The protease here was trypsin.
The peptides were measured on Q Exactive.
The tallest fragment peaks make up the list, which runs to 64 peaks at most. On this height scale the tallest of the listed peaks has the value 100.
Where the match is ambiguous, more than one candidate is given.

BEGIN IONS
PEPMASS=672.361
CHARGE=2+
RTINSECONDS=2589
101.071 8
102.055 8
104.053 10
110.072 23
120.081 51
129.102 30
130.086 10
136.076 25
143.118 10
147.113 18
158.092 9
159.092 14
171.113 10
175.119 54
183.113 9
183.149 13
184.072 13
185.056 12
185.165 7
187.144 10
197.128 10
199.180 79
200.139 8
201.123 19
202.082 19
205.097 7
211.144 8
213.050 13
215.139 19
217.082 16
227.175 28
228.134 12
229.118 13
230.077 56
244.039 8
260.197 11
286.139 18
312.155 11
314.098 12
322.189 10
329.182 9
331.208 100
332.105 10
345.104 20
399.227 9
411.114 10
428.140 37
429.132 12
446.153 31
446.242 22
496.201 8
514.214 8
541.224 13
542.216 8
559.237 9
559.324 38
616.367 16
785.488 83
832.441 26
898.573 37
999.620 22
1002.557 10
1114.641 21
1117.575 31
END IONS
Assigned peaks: y1 +R = 175.119, y3 +GV = 331.208, y5 +LD = 559.324, y7 +IL = 785.488, y8 +L = 898.573, y9 +T = 999.620, y10 +D = 1114.641, b2 +ND = 230.077, b3 +D = 345.104, b4 +T = 446.153, b5 +L = 559.237, y1-17 = 158.092, b2-17 = 213.050, b4-18 = 428.140, b5-18 = 541.224, b5-17 = 542.216, a2 = 202.082, int(TL-28) = 187.144, int(TL-18) = 197.128, int(LI-28) = 199.180, int(LD-28) = 201.123, int(TL) = 215.139, int(DT) = 217.082, int(LI) = 227.175, int(LD) = 229.118, int(LDG) = 286.139, int(LLDG) = 399.227
Interpretation: NDDTLILLDGVR (confidence 99%)
Mods: none
Elemental formula: C57H98N16O21
Explained intensity: 60%
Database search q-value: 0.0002
Measured neutral mass: 1342.707 Da
Residues the ladder does not order: N1-D2, L8-D9, G10-V11